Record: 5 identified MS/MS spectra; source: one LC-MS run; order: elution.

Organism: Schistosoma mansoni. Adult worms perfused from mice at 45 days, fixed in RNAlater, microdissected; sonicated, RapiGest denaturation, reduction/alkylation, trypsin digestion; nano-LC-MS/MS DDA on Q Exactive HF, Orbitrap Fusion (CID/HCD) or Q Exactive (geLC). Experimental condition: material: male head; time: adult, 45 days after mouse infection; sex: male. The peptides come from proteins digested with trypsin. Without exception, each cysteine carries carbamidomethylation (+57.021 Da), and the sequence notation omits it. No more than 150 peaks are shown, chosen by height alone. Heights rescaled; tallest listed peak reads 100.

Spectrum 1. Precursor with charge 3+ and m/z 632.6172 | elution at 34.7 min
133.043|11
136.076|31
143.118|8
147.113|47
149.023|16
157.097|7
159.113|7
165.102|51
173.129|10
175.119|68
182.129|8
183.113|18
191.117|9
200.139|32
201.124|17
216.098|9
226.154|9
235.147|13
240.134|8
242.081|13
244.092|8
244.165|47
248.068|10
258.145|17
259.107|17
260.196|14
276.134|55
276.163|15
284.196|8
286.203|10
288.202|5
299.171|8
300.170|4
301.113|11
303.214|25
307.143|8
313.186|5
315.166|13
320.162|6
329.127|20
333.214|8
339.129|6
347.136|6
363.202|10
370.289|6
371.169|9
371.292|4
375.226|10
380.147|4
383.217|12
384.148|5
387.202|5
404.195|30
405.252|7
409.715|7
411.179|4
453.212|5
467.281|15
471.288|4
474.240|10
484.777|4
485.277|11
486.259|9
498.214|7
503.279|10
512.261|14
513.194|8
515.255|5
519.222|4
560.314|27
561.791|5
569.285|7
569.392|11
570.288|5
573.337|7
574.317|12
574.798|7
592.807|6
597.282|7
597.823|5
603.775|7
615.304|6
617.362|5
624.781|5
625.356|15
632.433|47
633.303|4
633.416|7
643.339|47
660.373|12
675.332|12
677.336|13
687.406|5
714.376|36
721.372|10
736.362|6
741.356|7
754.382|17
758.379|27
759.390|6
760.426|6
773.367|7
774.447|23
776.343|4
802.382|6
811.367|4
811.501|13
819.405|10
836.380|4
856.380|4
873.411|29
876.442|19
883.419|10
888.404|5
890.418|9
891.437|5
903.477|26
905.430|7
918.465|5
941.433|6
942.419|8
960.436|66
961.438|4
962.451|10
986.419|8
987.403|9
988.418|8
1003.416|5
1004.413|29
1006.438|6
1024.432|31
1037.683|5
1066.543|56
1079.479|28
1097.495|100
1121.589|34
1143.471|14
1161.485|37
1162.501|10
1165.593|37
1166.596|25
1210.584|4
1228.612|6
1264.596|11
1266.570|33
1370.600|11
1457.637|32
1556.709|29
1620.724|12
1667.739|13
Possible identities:
* FQVSCIHSDM[+15.9949]DQEKR | 0.99
Molecular formula: C77H122N24O28S2; Precursor error: -0.2 ppm; Species: Schistosoma mansoni; Order not shown by the fragments: F1-Q2, V3-I6, S8-M10, Q12-E13
Peak annotations:
1097.495	y(9)-CH4SO+
175.119	y(1)+
960.436	y(8)-CH4SO+
276.134	b(2)+
1161.485	y(9)+
1457.637	y(12)-CH4SO+
1024.432	y(8)+
1556.709	y(13)-CH4SO+
758.379	y(6)-CH4SO+
560.314	y(4)+
303.214	y(2)+
259.107	b(2)-NH3+
1143.471	y(9)-H2O+
675.332	y(5)+
1620.724	y(13)+
1370.600	y(11)-CH4SO+
133.043	Imm-C(cam)
942.419	b(8)-NH3+
941.433	b(8)-H2O+
1210.584	y(10)-CH4SO+
961.438	y(8)-CH4SO+ isotope

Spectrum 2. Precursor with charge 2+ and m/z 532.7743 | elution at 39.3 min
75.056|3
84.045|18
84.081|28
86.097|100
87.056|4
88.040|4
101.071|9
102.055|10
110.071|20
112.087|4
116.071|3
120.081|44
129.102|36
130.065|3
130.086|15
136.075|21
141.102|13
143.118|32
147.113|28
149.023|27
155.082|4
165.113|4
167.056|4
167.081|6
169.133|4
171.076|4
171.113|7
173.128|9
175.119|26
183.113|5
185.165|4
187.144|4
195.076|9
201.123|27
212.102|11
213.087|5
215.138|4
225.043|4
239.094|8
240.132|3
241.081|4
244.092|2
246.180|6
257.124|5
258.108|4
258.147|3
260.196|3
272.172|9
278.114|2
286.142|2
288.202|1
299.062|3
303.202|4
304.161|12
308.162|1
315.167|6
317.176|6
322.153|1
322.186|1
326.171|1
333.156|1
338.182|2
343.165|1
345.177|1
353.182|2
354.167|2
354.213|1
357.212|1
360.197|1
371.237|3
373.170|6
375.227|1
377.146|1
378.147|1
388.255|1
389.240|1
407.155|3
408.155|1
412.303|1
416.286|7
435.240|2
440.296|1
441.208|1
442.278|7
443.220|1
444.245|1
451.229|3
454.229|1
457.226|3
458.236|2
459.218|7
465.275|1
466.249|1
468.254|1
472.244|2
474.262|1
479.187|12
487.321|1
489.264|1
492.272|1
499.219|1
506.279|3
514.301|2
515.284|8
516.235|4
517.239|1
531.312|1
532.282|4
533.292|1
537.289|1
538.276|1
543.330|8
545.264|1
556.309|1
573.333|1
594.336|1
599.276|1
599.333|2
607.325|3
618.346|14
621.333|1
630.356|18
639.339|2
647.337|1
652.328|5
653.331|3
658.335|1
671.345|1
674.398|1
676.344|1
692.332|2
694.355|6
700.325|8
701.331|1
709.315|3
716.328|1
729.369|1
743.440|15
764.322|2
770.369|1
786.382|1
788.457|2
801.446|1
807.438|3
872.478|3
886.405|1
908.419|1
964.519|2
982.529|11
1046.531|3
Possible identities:
* QELSTALM[+15.9949]R | 0.99
Molecular formula: C43H77N13O16S; Precursor error: +0.8 ppm; Order not shown by the fragments: Q1-E2
Peak annotations:
86.097	Imm-L/I
175.119	y(1)+
84.045	Imm-E-H2O
630.356	y(6)-CH4SO+
743.440	y(7)-CH4SO+
304.161	y(5)++
102.055	Imm-E
101.071	a(1)+
442.278	y(4)-CH4SO+
694.355	y(6)+
112.087	Imm-R-NH3
241.081	b(2)-NH3+
258.108	b(2)+
506.279	y(4)+
371.237	y(3)-CH4SO+
872.478	y(8)-CH4SO+
607.325	y(5)+
807.438	y(7)+
353.182	b(3)-H2O+
354.167	b(3)-NH3+
435.240	y(3)+
322.153	y(2)+
676.344	y(6)-H2O+

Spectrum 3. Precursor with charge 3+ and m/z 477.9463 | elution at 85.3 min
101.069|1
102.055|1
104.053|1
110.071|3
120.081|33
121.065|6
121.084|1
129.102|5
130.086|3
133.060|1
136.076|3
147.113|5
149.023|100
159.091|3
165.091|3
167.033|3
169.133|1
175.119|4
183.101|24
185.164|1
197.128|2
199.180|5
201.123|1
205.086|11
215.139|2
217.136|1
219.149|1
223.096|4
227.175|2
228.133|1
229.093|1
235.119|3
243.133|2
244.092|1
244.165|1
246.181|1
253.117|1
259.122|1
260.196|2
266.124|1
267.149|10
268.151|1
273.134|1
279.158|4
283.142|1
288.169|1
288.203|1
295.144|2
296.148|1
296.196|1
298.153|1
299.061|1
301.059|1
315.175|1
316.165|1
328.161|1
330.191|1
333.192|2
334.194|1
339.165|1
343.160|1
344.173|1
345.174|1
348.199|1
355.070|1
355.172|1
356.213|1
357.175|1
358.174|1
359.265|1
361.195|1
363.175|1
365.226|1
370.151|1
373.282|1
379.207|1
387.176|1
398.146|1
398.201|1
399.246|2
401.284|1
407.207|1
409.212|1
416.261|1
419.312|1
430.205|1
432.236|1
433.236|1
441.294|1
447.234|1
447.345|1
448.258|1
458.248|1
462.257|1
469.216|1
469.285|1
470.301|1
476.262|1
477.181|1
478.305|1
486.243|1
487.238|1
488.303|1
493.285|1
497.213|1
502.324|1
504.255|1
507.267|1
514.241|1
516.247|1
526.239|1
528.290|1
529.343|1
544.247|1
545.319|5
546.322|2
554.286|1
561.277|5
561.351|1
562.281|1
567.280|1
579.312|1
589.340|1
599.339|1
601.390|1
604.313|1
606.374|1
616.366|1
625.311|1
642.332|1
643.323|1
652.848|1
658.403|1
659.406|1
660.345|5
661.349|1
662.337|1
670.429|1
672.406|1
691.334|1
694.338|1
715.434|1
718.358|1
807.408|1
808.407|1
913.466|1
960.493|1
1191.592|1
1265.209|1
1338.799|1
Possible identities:
* LPHQLQNLEIVK | 0.90
Molecular formula: C65H110N18O18; Precursor error: -5.2 ppm; Species: Schistosoma mansoni; Order not shown by the fragments: L1-H3
Peak annotations:
129.102	y(1)-H2O+
147.113	y(1)+
110.071	Imm-H
130.086	y(1)-NH3+
246.181	y(2)+
715.434	y(6)+
102.055	Imm-E
561.351	a(5)+
488.303	y(4)+
476.262	b(4)+
359.265	y(3)+
601.390	y(5)+
330.191	b(3)-H2O+
348.199	b(3)+
589.340	b(5)+
470.301	y(4)-H2O+
528.290	b(9)-H2O++
458.248	b(4)-H2O+

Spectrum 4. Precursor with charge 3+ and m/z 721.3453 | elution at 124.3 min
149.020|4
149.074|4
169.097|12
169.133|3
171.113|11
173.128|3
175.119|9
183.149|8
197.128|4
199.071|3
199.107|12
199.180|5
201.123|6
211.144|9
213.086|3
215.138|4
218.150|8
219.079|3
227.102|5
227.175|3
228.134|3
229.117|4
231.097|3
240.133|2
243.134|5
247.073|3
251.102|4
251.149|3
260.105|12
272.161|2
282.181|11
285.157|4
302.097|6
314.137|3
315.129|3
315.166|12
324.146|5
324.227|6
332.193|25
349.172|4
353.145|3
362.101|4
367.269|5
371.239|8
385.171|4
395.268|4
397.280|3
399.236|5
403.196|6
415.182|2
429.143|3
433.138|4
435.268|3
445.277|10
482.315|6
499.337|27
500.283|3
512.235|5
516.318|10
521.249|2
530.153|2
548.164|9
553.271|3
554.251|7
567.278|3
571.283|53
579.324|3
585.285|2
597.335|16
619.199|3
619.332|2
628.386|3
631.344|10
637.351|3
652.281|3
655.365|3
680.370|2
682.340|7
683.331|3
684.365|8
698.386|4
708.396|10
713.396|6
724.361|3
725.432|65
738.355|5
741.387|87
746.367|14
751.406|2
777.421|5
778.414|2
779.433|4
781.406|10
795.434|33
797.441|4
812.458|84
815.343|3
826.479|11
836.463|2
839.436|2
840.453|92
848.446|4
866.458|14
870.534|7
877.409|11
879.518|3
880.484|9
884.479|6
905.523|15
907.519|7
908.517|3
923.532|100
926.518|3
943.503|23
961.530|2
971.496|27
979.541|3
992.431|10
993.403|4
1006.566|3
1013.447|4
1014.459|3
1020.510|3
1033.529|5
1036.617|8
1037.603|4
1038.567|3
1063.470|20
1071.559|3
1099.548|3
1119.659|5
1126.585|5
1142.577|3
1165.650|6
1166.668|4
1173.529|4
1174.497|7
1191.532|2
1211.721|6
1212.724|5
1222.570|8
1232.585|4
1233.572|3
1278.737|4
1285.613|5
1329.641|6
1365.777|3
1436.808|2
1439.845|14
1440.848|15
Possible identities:
* RLEGDIGVMQADMDDAINAK | 0.99
Molecular formula: C88H148N26O33S2; Precursor error: -0.1 ppm; Order not shown by the fragments: R1-E3, G4-D5, A19-K20
Peak annotations:
840.453	b(8)+
741.387	b(7)+
812.458	a(8)+
571.283	b(5)+
971.496	b(9)+
332.193	y(3)+
943.503	a(9)+
1063.470	y(10)+
746.367	y(7)+
315.166	y(3)-NH3+
877.409	y(8)+
445.277	y(4)+
992.431	y(9)+
631.344	y(6)+
516.318	y(5)+
684.365	b(6)+
371.239	a(3)+
218.150	y(2)+
1174.497	y(11)-NH3+
554.251	b(5)-NH3+
713.396	a(7)+
201.123	y(2)-NH3+
302.097	int EGD
1285.613	b(12)+
399.236	b(3)+
433.138	int ADMD
1173.529	y(11)-H2O+
362.101	int DMD
815.343	b(15)-NH3++
724.361	b(7)-NH3+
1071.559	a(10)+
1099.548	b(10)+
315.129	int QAD
553.271	b(5)-H2O+
1191.532	y(11)+
415.182	int LEGD
Probable second peptide in the scan: APLITETASLELPTPEPVRK/3 at m/z 721.41, with b(2)+ 169.097, b(3)+ 282.181, b(4)+ 395.268, y(4)+ 499.337, y(6)+ 725.432, b(8)+ 797.441, y(7)+ 826.479, y(8)+ 923.532, y(9)+ 1036.617, y(10)+ 1165.650, y(11)+ 1278.737, y(12)+ 1365.777, y(13)+ 1436.808

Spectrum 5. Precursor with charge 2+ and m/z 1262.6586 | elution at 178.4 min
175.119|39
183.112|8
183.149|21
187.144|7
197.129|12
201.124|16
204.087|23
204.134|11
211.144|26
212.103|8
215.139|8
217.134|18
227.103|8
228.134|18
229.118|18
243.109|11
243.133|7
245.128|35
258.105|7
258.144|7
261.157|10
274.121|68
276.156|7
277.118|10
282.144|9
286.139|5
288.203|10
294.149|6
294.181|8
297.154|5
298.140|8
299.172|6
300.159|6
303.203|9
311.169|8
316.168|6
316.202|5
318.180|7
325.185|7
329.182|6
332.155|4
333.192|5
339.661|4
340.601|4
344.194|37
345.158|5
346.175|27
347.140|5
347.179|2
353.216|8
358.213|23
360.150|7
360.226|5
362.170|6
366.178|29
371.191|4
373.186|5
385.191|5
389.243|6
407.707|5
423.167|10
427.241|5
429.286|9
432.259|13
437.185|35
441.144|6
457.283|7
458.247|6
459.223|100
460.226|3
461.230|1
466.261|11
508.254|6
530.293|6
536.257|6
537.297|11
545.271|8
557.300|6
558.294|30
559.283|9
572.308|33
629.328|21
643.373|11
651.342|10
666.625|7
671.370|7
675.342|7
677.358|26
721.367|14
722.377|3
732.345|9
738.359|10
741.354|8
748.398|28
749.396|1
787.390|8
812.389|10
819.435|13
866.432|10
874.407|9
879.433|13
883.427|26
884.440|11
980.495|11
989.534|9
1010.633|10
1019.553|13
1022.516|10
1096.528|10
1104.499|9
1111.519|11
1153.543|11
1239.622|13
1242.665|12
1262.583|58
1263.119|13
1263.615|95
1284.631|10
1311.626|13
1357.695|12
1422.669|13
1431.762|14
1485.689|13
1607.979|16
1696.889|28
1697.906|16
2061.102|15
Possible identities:
* LPFVDVATGSLGQGVSIAAGM[+15.9949]AYVGK | 0.99
Molecular formula: C113H182N28O35S; Precursor error: -0.7 ppm; Order not shown by the fragments: L1-P2, A7-Q13, G14-I17, G20-M21, G25-K26
Peak annotations:
572.308	b(5)+
748.398	y(8)-CH4SO+
677.358	y(7)-CH4SO+
883.427	y(9)+
211.144	b(2)+
358.213	b(3)+
183.149	a(2)+
1239.622	y(13)+
819.435	y(9)-CH4SO+
466.261	y(4)+
537.297	y(5)+
204.134	y(2)+
643.373	a(6)+
812.389	y(8)+
303.203	y(3)+
429.286	a(4)+
741.354	y(7)+
675.342	y(14)-H2O++
671.370	b(6)+
457.283	b(4)+
749.396	y(8)-CH4SO+ isotope